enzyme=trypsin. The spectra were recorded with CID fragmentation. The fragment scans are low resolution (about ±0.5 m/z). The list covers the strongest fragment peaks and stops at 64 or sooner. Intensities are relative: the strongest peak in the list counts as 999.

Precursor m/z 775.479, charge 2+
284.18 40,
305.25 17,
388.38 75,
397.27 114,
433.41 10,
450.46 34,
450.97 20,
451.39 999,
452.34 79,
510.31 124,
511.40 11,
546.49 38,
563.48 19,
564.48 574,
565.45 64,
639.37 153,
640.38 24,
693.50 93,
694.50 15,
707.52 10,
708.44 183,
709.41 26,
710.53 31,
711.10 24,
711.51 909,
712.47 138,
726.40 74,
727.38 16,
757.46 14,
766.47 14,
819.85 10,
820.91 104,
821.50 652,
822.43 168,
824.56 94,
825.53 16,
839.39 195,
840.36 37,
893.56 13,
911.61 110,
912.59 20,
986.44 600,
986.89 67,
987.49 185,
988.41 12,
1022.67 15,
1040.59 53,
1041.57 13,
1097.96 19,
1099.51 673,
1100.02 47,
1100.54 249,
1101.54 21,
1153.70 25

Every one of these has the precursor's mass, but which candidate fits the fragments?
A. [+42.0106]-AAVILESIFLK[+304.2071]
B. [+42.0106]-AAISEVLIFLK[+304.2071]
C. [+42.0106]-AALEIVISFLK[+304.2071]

Option A, [+42.0106]-AAVILESIFLK[+304.2071]. Matched fragment ions of the b and y series: 15 for A, 8 for B and 8 for C.

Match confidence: 0.99
Peak annotations:
451.39 y1
564.48 y2
711.51 y3
824.56 y4
911.61 y5
1040.59 y6
1153.70 y7
284.18 b3
397.27 b4
510.31 b5
639.37 b6
726.40 b7
839.39 b8
986.44 b9
1099.51 b10
546.49 y2-H2O
693.50 y3-H2O
1022.67 y6-H2O
708.44 b7-H2O
821.50 b8-H2O
452.34 y1 13C
511.40 b5 13C
565.45 y2 13C
640.38 b6 13C
712.47 y3 13C
727.38 b7 13C
822.43 b8-H2O 13C
825.53 y4 13C
840.36 b8 13C
912.59 y5 13C
1041.57 y6 13C